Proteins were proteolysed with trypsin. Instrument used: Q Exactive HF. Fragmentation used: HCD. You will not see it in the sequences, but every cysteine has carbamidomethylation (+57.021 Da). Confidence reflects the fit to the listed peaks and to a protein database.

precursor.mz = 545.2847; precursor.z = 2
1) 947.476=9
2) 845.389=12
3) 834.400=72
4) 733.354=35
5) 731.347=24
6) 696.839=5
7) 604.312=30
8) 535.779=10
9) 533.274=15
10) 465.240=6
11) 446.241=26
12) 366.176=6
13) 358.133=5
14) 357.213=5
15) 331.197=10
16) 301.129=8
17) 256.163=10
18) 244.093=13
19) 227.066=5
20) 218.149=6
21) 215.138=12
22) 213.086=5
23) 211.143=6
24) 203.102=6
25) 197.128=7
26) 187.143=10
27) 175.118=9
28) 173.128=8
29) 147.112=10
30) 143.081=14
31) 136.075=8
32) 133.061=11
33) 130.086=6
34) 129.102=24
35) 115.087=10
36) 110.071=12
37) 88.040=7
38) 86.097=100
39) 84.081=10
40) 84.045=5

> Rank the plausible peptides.
AAITEASPMAK (99%)

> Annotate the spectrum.
- L/I immonium, 86.097
- y8, 834.400
- y7, 733.354
- y6, 604.312
- y4, 446.241
- y1-H2O, 129.102
- y5, 533.274
- b2, 143.081
- int. IT, 215.138
- a2, 115.087
- K-NH3 immonium, 84.081
- b3, 256.163
- y1, 147.112
- int. IT-CO, 187.143
- y9, 947.476
- int. IT-H2O, 197.128
- y9-H2O 2+, 465.240
- y1-NH3, 130.086
- y2, 218.149
- b4, 357.213
- E-H2O immonium, 84.045

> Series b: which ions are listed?
b2, b3 and b4.